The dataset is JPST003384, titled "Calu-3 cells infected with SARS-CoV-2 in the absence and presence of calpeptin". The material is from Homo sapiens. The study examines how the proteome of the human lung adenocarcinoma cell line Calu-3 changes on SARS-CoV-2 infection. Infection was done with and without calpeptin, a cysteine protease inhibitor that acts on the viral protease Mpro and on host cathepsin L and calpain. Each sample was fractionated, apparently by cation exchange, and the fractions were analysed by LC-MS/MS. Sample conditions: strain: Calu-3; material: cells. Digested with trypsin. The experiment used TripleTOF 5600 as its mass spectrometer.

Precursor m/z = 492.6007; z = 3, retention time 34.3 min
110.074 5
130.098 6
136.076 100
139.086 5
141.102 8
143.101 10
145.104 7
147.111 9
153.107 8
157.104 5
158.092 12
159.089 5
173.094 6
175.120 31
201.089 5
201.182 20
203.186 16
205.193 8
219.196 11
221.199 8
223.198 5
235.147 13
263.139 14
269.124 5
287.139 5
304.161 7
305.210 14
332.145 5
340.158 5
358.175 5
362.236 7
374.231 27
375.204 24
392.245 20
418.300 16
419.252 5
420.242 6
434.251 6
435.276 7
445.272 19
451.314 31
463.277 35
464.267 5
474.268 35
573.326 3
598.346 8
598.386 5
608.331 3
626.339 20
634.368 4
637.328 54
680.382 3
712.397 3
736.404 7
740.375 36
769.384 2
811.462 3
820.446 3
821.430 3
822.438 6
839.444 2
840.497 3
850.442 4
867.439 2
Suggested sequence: (+304.21)-SAYNVYVAER
P(correct): 0.99
Modified residues: an iTRAQ 8-plex tag on the N-terminus
Precursor mass error: +5.4 ppm
Intensity explained: 62%
Cleavages seen: 9 of 9
Organism: Homo sapiens
Precursor neutral mass: 1474.780 Da
Order taken from the database: none
Assigned peaks: 175.12 -> y1; 304.16 -> y2; 375.20 -> y3; 474.27 -> y4; 637.33 -> y5; 736.40 -> y6; 850.44 -> y7; 392.25 -> b1; 463.28 -> b2; 626.34 -> b3; 740.38 -> b4; 839.44 -> b5; 158.09 -> y1-NH3; 287.14 -> y2-NH3; 358.18 -> y3-NH3; 445.27 -> b2-H2O; 608.33 -> b3-H2O; 821.43 -> b5-H2O; 822.44 -> b5-NH3; 598.35 -> a3; 712.40 -> a4; 811.46 -> a5; 173.09 -> internal AE-CO; 201.09 -> internal AE; 263.14 -> internal VY; 136.08 -> Y immonium; 305.21 -> tag ion